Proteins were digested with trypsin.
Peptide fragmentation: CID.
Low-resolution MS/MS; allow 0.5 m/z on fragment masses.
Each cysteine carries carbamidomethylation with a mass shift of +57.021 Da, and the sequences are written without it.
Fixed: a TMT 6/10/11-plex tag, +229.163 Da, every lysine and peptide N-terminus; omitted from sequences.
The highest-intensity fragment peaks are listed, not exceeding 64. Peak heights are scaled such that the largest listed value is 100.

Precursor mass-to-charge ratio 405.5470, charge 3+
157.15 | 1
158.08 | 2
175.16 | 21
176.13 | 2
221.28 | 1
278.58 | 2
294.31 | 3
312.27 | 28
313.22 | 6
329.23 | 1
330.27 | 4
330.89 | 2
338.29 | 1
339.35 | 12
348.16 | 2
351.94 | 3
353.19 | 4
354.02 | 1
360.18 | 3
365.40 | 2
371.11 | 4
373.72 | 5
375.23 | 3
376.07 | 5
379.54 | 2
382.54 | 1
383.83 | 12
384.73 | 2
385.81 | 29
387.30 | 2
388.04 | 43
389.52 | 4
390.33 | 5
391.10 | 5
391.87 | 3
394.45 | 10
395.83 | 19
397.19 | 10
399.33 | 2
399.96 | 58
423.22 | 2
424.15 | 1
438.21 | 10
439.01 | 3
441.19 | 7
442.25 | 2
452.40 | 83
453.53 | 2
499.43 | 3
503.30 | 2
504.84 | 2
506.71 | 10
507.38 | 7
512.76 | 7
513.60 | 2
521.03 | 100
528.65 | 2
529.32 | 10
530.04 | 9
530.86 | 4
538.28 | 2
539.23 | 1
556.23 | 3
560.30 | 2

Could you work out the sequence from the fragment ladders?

The precursor is at m/z 405.5470, its charge is 3+, and its neutral mass is 1213.619 Da.

y series, C-terminal residue first, counted from water plus a proton (19.018):
y1 175.16: +156.14 = R
y2 312.27: +137.11 = H
y3 441.19: +128.92 = E
y4 556.23: +115.04 = D
From the last y ion to the intact peptide (MH+): 658.40 = a gap of unknown composition

b-ion series, N-terminus onward, starting at 1.007 (a proton):
b1 390.33: +389.32 = C(+57.02) with the terminal +229.16
b2 503.30: +112.97 = L/I

The complement of y 556.23 lies 156.10 from b 503.30: R

This spectrum was matched to CLRDEHR, which has a computed mass of 1213.619 Da. The ladders do not distinguish L from I.

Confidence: almost certain
Peaks accounted for: 521.03 b6++ | 452.40 b5++ | 399.96 precursor-H2O+++ | 388.04 b4++ | 312.27 y2 | 175.16 y1 | 441.19 y3 | 390.33 b1 | 556.23 y4 | 503.30 b2 | 442.25 y3 M+1